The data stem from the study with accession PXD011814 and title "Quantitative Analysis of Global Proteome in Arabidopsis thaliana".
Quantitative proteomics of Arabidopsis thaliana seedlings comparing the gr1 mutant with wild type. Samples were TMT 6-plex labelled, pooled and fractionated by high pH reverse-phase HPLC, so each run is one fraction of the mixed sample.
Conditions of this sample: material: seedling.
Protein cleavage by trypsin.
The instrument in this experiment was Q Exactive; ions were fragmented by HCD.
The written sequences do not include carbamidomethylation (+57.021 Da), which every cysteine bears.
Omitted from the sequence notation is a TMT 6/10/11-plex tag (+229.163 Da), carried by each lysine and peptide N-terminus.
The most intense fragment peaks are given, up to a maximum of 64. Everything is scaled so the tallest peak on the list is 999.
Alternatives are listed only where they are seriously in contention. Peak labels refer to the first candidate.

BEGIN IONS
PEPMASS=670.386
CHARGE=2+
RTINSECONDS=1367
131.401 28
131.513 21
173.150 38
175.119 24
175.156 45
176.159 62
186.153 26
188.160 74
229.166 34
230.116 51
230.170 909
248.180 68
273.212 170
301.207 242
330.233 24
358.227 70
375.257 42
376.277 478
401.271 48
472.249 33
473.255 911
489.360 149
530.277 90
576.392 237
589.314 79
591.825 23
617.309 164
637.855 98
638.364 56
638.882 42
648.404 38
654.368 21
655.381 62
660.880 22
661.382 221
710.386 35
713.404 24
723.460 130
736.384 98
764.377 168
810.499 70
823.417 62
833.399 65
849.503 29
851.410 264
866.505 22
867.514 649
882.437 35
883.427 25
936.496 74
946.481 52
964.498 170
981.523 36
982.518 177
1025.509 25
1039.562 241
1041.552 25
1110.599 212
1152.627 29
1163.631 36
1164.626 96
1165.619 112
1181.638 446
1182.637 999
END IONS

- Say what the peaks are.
  b3 473.255
whole tag 230.170
y6 867.514
y1 376.277
b7 851.410
b1 301.207
y8 1039.562
y3 576.392
prec-H2O(2+) 661.382
a1 273.212
b8 964.498
b6 764.377
b5 617.309
y2 489.360
y4 723.460
a6 736.384
b4 530.277
a5 589.314
a8 936.496
y5 810.499
b2 358.227
b7-H2O 833.399
a7 823.417
b8-H2O 946.481
y6-H2O 849.503
a2 330.233

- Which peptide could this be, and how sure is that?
  AGDGSFSLK
ID confidence: 99%
Close rivals: none close

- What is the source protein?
  Glutathione reductase, chloroplastic (EMB2360, P42770), residues 330 to 338; it is shared, with other genes numbering 2.

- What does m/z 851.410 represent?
  At m/z 851.410: b7, corresponding to the first 7 residues (AGDGSFS), charge 1+.

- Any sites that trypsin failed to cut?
  No.